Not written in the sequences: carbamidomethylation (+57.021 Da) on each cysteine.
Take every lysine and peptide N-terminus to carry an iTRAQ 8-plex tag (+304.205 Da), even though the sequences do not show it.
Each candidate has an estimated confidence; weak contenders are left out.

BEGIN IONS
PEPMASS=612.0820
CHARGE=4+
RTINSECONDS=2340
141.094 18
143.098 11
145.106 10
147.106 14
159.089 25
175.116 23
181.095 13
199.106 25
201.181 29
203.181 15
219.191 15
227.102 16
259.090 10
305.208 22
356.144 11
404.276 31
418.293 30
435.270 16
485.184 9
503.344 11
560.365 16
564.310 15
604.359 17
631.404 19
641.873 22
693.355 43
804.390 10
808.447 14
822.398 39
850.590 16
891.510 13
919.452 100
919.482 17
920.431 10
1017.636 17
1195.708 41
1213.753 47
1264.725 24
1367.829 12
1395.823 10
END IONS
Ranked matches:
* LKTEDSLMPEEEFLR (confidence 99%)
Modified residues: only the fixed ones; Chemical formula: C94[13C]14H177N25[15N]2O34S; Calculated monoisotopic mass: 2444.3082 Da; Error: -3.8 ppm; Intensity explained: 55%; Source protein: Splicing factor 3A subunit 1 (Sf3a1, Q8K4Z5); Position in protein: 683-697; Species: Mus musculus; Neutral mass: 2444.299 Da
Explained peaks:
  175.116 y1
  199.106 int. PE-CO
  227.102 int. PE
  259.090 int. EE
  356.144 int. PEE
  418.293 b1
  435.270 y3
  485.184 int. PEEE
  564.310 y4
  641.873 b6++
  693.355 y5
  804.390 y6-H2O
  822.398 y6
  850.590 b2
  919.452 y7
  1195.708 b5
  1264.725 b6-H2O
  1367.829 a7
  1395.823 b7
Likely also present: VVGAWDPTVPVAEIKPR, charge 4, m/z 611.36; its peaks: b2 503.344, b3 560.365, b4 631.404, y6 1017.636, y8 1213.753

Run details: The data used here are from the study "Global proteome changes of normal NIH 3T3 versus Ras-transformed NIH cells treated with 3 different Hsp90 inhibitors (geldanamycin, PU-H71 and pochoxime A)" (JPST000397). Species of origin: Mus musculus. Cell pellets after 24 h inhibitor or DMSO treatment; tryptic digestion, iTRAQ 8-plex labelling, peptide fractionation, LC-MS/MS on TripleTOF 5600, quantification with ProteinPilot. Sample details: material: cultured fibroblast cells; time: 24 h treatment; medium: DMEM with 10% fetal bovine serum; mixed in run: normal NIH-3T3 and Ras-transformed NIH-3T3 cells treated with vehicle (DMSO), geldanamycin, PU-H71 or pochoxime A. Digestion enzyme: trypsin. Acquisition instrument: TripleTOF 5600.